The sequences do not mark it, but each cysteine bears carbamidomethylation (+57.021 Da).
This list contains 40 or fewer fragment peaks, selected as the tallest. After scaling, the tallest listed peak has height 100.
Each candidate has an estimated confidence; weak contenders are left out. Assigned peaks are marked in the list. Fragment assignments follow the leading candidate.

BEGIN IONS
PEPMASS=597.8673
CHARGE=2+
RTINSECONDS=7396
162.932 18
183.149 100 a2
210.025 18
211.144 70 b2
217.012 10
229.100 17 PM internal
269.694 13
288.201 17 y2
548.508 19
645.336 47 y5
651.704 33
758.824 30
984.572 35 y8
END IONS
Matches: {"PLIIIPMELR": 0.45, "another sequence or form": 0.55}

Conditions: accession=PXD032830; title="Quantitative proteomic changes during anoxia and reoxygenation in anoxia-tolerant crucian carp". Recorded for this sample: organism: Carassius carassius. Proteolytic enzyme: trypsin. The spectra were recorded on Q Exactive.